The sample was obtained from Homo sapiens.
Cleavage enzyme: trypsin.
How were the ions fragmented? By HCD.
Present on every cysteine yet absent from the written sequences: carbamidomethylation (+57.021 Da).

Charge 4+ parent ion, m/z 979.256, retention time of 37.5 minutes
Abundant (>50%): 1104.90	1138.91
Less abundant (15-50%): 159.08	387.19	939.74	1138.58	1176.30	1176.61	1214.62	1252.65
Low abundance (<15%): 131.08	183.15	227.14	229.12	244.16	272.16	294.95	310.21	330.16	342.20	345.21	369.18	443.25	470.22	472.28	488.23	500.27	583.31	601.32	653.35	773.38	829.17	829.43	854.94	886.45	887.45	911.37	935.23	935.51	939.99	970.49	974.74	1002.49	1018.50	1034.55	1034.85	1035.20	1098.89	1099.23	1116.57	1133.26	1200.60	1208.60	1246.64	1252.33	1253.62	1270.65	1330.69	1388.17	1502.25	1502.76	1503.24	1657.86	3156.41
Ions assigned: 244.16 [y2 +PK]; 345.21 [y3 +T]; 773.38 [y7]; 886.45 [y8 +L]; 1116.57 [y10 +VM]; 1330.69 [y22++]; 887.45 [y22+++]; 1388.17 [y23++ +D]; 1502.25 [y25++ +VE]; 1034.85 [y26+++ +V]; 1104.90 [y28+++ +PI]; 1138.58 [y29+++ +T]; 1176.30 [y30+++ +L]; 1214.62 [y31+++ +D]; 1252.33 [y32+++ +I]; 159.08 [b2 +SA]; 272.16 [b3 +I]; 387.19 [b4 +D]; 500.27 [b5 +L]; 601.32 [b6 +T]; 1270.65 [b22++]; 227.14 [y2-NH3]; 229.12 [y4-NH3++]; 369.18 [b4-H2O]; 583.31 [b6-H2O]; 939.99 [b17-NH3++]; 131.08 [a2]; 472.28 [a5]; 974.74 [precursor-NH3++++]; 310.21 [int. PIV]; 342.20 [int. IDL]; 443.25 [int. IDLT]; 653.35 [int. PIVVED]; 1138.91 [y29+++ M+1]; 1502.76 [y25++ M+1]
What it could be:
- SAIDLTPIVVEDKEEKKEEEEKKEVMLQNGETPK with an M+1 precursor (90%)
Theoretical neutral mass: 3911.9925 Da
Bonds covered: 15 of 33
Taxon: Homo sapiens
Observed mass: 3912.995 Da (M+1 peak)
Residues the ladder does not order: S1-A2, P7-I8, V10-E11, K13-K22, K23-E24, V25-M26, Q28-E31, P33-K34